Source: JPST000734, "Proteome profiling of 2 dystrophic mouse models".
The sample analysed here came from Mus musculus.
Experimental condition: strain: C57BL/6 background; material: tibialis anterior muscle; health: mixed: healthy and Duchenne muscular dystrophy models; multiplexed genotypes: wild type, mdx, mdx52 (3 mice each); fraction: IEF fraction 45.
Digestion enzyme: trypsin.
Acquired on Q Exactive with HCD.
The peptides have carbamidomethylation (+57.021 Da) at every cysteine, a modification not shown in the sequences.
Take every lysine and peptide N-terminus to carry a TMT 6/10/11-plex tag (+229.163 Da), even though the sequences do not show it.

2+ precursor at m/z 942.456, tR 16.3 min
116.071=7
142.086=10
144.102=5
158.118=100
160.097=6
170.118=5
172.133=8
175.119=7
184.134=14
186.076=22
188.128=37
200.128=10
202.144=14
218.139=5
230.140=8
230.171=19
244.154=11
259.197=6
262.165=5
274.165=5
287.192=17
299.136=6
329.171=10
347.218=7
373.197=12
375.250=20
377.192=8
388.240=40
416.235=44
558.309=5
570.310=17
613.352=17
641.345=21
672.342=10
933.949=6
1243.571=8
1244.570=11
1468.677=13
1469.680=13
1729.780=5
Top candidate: GEPGAP[Oxidation]GENGTP[Oxidation]GQAGAR [outside chance]
Fragment ions:
| m/z | ion |
|---|---|
| 416.235 | b2 |
| 388.240 | a2 |
| 641.345 | b5 |
| 230.171 | intact tag |
| 570.310 | b4 |
| 287.192 | b1 |
| 613.352 | a5 |
| 1469.680 | y16 13C |
| 1468.677 | y16 |
| 1244.570 | y13 13C |
| 672.342 | y7 |
| 1243.571 | y13 |
| 175.119 | y1 |
| 299.136 | internal-P[Oxidation]GQ |
| 259.197 | a1 |
| 933.949 | precursor-NH3^2 |